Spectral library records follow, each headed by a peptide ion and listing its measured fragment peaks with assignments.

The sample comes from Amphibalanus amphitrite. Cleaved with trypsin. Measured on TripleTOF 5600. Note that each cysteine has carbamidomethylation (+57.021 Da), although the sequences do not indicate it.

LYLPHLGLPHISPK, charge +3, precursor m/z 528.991
BEGIN PEAKS
86.105 (16),
136.080 (13),
166.066 (9),
207.133 (9),
235.126 (77),
244.170 (29) y2,
249.166 (100) a2,
251.157 (29),
277.156 (77) b2,
277.172 (25),
318.800 (16),
331.203 (46) y3,
336.172 (13),
390.236 (9) b3,
399.254 (9),
405.234 (19),
421.259 (10) internal HLGL,
424.758 (9) y8 2+,
435.252 (13),
436.937 (13) y12 3+,
444.275 (9) y4,
490.336 (13),
518.313 (32) internal PHLGL,
549.826 (35) y10 2+,
554.814 (17),
581.348 (13) y5,
589.353 (13) y11-H2O 2+,
598.364 (29) y11 2+,
598.880 (16),
605.332 (16),
631.381 (22),
678.348 (13),
678.385 (22) y6,
678.404 (45),
718.421 (16),
736.428 (25) y13 2+,
752.415 (9),
794.478 (16) b7,
826.442 (7),
837.488 (10),
848.478 (34) y8,
848.524 (41),
849.515 (10),
865.521 (20),
907.536 (6) b8,
908.565 (6),
934.529 (16),
952.536 (9),
958.487 (6),
961.533 (19),
961.598 (60) y9,
978.577 (10),
1098.616 (20) y10,
1098.676 (7),
1195.682 (80) y11,
1308.800 (51) y12
END PEAKS
Posterior probability: 0.99

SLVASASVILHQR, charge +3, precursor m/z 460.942
BEGIN PEAKS
72.092 (10),
86.105 (11),
143.124 (7),
171.118 (12) internal VA,
173.135 (100) a2,
175.127 (5) y1,
201.129 (70) b2,
207.042 (11),
209.033 (4),
212.150 (5),
221.091 (14),
223.089 (19),
228.108 (6),
240.145 (9),
255.178 (9),
258.147 (6) internal VAS,
281.068 (8),
282.059 (7),
283.059 (14),
286.168 (5),
295.108 (7),
297.107 (14),
297.134 (5),
299.139 (4),
300.148 (4),
300.203 (20) b3,
303.180 (9) y2,
303.198 (6),
309.157 (5),
311.179 (4),
317.149 (9) internal ASAS,
327.172 (6),
329.190 (5) internal VASA,
334.787 (5),
345.181 (4) internal SASV,
369.132 (6),
371.125 (21),
371.237 (14) b4,
388.226 (6),
394.224 (4),
398.208 (7),
414.765 (12),
416.218 (9),
423.223 (10) y3-NH3,
440.243 (52) y3,
440.269 (4),
442.733 (5),
442.803 (5),
451.723 (5),
511.291 (6) b6-H2O,
532.306 (6) y10-H2O 2+,
541.293 (8) y10 2+,
553.306 (16),
553.333 (35) y4,
581.849 (6) y11-H2O 2+,
590.824 (8) y11 2+,
666.374 (30),
666.399 (37) y5,
666.418 (26),
680.388 (3),
761.378 (4),
765.448 (7),
765.483 (10) y6,
766.466 (7),
779.416 (3),
805.495 (3),
835.491 (3) y7-NH3,
847.470 (5),
852.464 (5),
852.499 (17) y7,
852.521 (9),
853.484 (8),
878.502 (5),
923.530 (9) y8,
924.487 (4),
924.563 (8),
992.549 (2) y9-H2O,
993.572 (9) y9-NH3,
1006.573 (4),
1010.564 (11) y9,
1010.588 (50),
1010.626 (3),
1081.587 (3),
1081.624 (66) y10,
1163.667 (4) y11-NH3,
1180.689 (78) y11,
1180.737 (28)
END PEAKS
Posterior probability: 0.99

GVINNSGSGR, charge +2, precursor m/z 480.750
BEGIN PEAKS
72.086 (3),
86.102 (24),
129.109 (9) a2,
157.103 (11) b2,
175.127 (3) y1,
185.943 (15),
185.956 (4),
204.004 (5),
212.076 (3),
222.962 (5),
228.135 (6),
228.152 (6),
229.097 (3),
240.870 (7),
240.883 (3),
241.883 (4),
251.875 (4),
262.999 (6),
270.187 (6) b3,
270.199 (5),
278.017 (5),
279.868 (4),
287.882 (3),
295.857 (9),
295.879 (5),
295.900 (5),
295.977 (4),
296.061 (4),
298.922 (5),
302.867 (4),
306.867 (3),
315.863 (5),
319.177 (4) y3,
330.888 (7),
335.857 (3),
342.186 (3) internal INN,
348.901 (4),
352.871 (5),
367.780 (3),
370.865 (3),
376.199 (17) y4,
384.234 (3) b4,
385.679 (3),
388.928 (5),
394.199 (5) y8-NH3 2+,
398.867 (4),
406.798 (3),
416.799 (8),
426.816 (3),
429.853 (3),
432.831 (16),
432.858 (5),
440.039 (3),
447.847 (10),
447.866 (9),
462.747 (4),
462.887 (3),
463.212 (5),
463.233 (24) y5,
463.806 (4),
472.238 (7) precursor-NH3 2+,
498.271 (4) b5,
540.307 (2),
560.224 (6),
560.261 (5) y6-NH3,
572.693 (5),
577.248 (12),
577.269 (32) y6,
577.291 (6),
590.674 (4),
607.330 (5),
657.255 (5),
673.300 (3) y7-H2O,
674.268 (17),
674.311 (9) y7-NH3,
691.274 (8),
691.312 (100) y7,
691.329 (4),
692.296 (5),
692.336 (5),
702.285 (6),
731.298 (3),
768.374 (3) b9-H2O,
787.344 (8),
787.372 (5) y8-NH3,
787.408 (3),
804.335 (4),
804.375 (27),
804.406 (21) y8,
804.426 (11),
813.316 (3),
813.385 (3),
815.362 (10),
830.359 (2),
926.443 (5),
960.516 (8),
1153.626 (3)
END PEAKS
Posterior probability: 0.99

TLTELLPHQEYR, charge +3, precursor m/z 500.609
BEGIN PEAKS
70.071 (1),
74.068 (3),
84.049 (1),
84.086 (1),
86.103 (6),
101.080 (1),
110.076 (1),
136.080 (2),
143.125 (1),
168.075 (1),
175.125 (3) y1,
187.150 (65) a2,
199.182 (1),
199.194 (1),
203.109 (5) internal TE-CO,
207.131 (2),
215.144 (19) b2,
225.129 (1) internal EL-H2O,
231.104 (24) internal TE,
231.121 (3),
235.125 (4) internal PH,
243.140 (3) internal EL,
289.087 (1),
298.177 (1) b3-H2O,
316.190 (4) b3,
318.800 (3),
326.179 (3) internal LTE-H2O,
338.189 (10) y2,
344.186 (26) internal LTE,
344.208 (2),
354.177 (2),
363.186 (1) internal PHQ,
364.800 (3),
366.679 (4) y5 2+,
379.791 (1),
404.228 (1),
404.249 (2),
414.193 (2),
415.235 (1),
415.691 (1),
417.136 (2),
423.225 (1),
427.223 (1) b4-H2O,
429.262 (1),
429.286 (2),
454.781 (2),
454.798 (3),
455.348 (2),
457.265 (8) internal LTEL,
461.269 (1),
467.224 (3) y3,
480.261 (1),
482.728 (1),
492.232 (2),
494.580 (1),
494.600 (8) precursor-H2O 3+,
494.615 (5),
524.271 (2),
528.275 (2) y8 2+,
535.314 (1),
575.303 (1),
578.263 (2) y4-NH3,
592.834 (2) y9 2+,
595.288 (11) y4,
632.342 (1),
641.268 (1),
643.346 (8) y10 2+,
643.860 (3),
648.331 (1),
653.376 (2) b6-H2O,
700.362 (2),
700.403 (2),
732.320 (2),
732.347 (7) y5,
732.378 (1),
742.333 (2),
811.393 (2) y6-H2O,
812.350 (1) y6-NH3,
829.389 (100) y6,
829.405 (19),
829.425 (19),
830.371 (7),
872.396 (1),
881.461 (2),
942.443 (3),
942.476 (8) y7,
942.496 (6),
948.512 (1),
982.403 (1),
1055.535 (3),
1055.571 (6) y8,
1055.584 (6),
1166.588 (2) y9-H2O,
1184.611 (5) y9,
1256.762 (2),
1285.654 (44) y10,
1313.756 (2),
1313.786 (2),
1476.834 (2),
1815.969 (1)
END PEAKS
Posterior probability: 0.99

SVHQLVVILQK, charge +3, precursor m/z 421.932
BEGIN PEAKS
72.087 (18),
72.097 (3),
86.103 (14),
129.106 (5) y1-H2O,
147.118 (3) y1,
159.122 (2),
171.117 (3),
185.171 (8) internal LV-CO,
199.189 (4),
213.166 (7) internal LV,
242.155 (8) internal QL,
246.866 (4),
251.182 (3) y4 2+,
257.165 (10) y2-H2O,
258.155 (14) y2-NH3,
260.651 (3),
266.119 (2),
266.132 (5) internal HQ,
269.166 (15),
272.172 (4),
275.176 (8) y2,
275.186 (3),
275.896 (3),
306.159 (3) b3-H2O,
316.802 (2),
318.700 (29),
318.800 (4),
319.197 (3),
324.168 (5) b3,
324.195 (3) b6-NH3 2+,
326.248 (3) internal VIL,
331.815 (3),
332.697 (9) b6 2+,
332.711 (3),
334.789 (23),
334.803 (8),
341.197 (4),
353.231 (3),
355.243 (3) internal ILQ,
359.793 (3),
362.797 (5),
367.794 (3),
367.807 (7),
368.228 (3),
375.790 (10),
375.812 (10),
379.215 (4) internal HQL,
380.769 (2),
380.797 (8),
385.815 (22),
385.849 (3),
388.249 (17),
388.262 (30) y3,
403.806 (4),
452.217 (9),
452.233 (18) b4,
454.301 (4),
472.284 (10),
478.284 (4) internal VHQL,
501.323 (15),
501.349 (54) y4,
501.380 (5),
506.272 (8),
537.319 (5) a5,
547.314 (2) b5-H2O,
548.288 (8) b5-NH3,
551.291 (3),
565.306 (3),
565.312 (51) b5,
565.333 (2),
566.302 (6),
566.333 (3),
583.387 (3) y5-NH3,
600.368 (4),
600.408 (100) y5,
600.417 (6),
601.394 (6),
601.422 (8) y5 isotope,
619.360 (3),
636.375 (4),
646.378 (8) b6-H2O,
658.418 (4),
664.377 (49) b6,
665.407 (2),
672.377 (4),
672.395 (5),
672.418 (3),
672.439 (2),
699.464 (6),
699.484 (4) y6,
699.502 (2),
743.446 (3),
763.416 (4),
763.440 (17),
763.451 (2) b7,
763.481 (5),
824.502 (4),
842.478 (5),
842.556 (7),
1077.702 (4) y9
END PEAKS
Posterior probability: 0.99

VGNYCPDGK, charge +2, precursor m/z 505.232
BEGIN PEAKS
72.088 (14),
84.086 (2),
86.105 (7),
120.087 (4),
129.108 (8) a2,
130.114 (2) a2 isotope,
136.081 (18),
147.074 (3),
157.103 (4) b2,
157.113 (2),
185.098 (2),
204.140 (9) y2,
204.148 (4),
205.101 (2),
215.142 (2),
240.141 (12),
249.165 (35),
249.186 (3),
250.127 (2),
250.173 (10),
271.144 (8) b3,
277.160 (11),
278.123 (2),
281.057 (3),
290.801 (2),
300.129 (5),
318.799 (2),
319.172 (4) y3,
324.107 (3),
327.122 (2),
335.129 (2),
335.147 (2),
341.159 (2),
345.116 (2),
345.183 (4),
349.184 (2),
373.124 (2) internal CPD,
374.885 (2),
398.215 (2) y4-H2O,
400.990 (14),
416.216 (38) y4,
427.178 (2) y7 2+,
429.220 (2),
434.215 (2) b4,
438.152 (2) internal NYC,
446.232 (13),
446.263 (2),
489.060 (2),
496.724 (3) precursor-NH3 2+,
547.301 (2),
558.239 (2) y5-H2O,
559.226 (2) y5-NH3,
576.233 (10) b5-H2O,
576.250 (18) y5,
576.293 (2),
577.191 (2) b5-NH3,
605.328 (2),
618.298 (8),
618.768 (7),
618.821 (5),
693.295 (5),
694.320 (3),
733.383 (2),
739.268 (3),
739.297 (8),
739.315 (8) y6,
739.339 (2),
749.278 (2),
768.476 (2),
774.320 (4),
790.295 (3),
790.352 (100),
790.399 (3),
791.307 (3),
791.381 (16),
797.421 (2),
811.422 (3),
813.402 (2),
853.317 (2),
853.350 (12) y7,
853.377 (3),
861.444 (2),
893.334 (11) y8-NH3,
893.374 (2),
910.293 (2),
910.344 (15),
910.371 (28) y8,
910.415 (5),
910.442 (2),
911.400 (3),
918.435 (5),
918.450 (5),
919.420 (3),
919.476 (2),
1048.503 (2),
1134.514 (3),
1135.540 (5),
1236.583 (37),
1349.642 (6),
1494.716 (4)
END PEAKS
Posterior probability: 0.99